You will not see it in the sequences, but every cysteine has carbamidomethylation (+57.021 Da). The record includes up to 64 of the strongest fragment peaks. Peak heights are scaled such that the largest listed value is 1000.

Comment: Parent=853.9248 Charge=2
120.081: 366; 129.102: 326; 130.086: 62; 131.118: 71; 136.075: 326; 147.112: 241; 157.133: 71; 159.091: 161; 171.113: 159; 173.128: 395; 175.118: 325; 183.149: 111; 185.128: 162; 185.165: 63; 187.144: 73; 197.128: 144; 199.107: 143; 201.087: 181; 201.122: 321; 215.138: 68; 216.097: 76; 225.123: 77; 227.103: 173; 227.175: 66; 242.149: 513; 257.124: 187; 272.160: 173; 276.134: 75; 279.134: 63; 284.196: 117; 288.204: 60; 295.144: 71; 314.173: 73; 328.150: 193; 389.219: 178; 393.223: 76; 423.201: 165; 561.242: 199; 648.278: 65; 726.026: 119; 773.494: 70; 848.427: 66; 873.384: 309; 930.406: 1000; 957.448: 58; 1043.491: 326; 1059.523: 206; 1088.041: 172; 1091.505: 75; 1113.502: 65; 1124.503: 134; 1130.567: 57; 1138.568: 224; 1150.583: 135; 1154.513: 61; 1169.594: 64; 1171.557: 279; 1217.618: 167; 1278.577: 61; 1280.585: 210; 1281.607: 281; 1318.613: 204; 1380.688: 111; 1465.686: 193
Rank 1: LQFFQIGPQSPCER
Posterior probability: 90%
Could also be: none
Modified residues: only the fixed ones
Monoisotopic mass: 1705.8246 Da
Species: Mus musculus
Order not shown by the fragments: L1-Q2, P8-Q9, P11-E13
Assigned peaks: 175.118 is y1 | 561.242 is y4 | 648.278 is y5 | 873.384 is y7 | 930.406 is y8 | 1043.491 is y9 | 1171.557 is y10 | 1318.613 is y11 | 1465.686 is y12 | 242.149 is b2 | 389.219 is b3 | 1154.513 is y10-NH3 | 225.123 is b2-NH3 | 423.201 is internal QFF | 120.081 is Imm-F

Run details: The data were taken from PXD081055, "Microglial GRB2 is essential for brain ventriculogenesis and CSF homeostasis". organism=Mus musculus. Recorded for this sample: material: whole brain; genotype: wild type (Grb2 fl/fl control). Proteolysis was carried out with trypsin. These are HCD spectra acquired on Q Exactive Plus.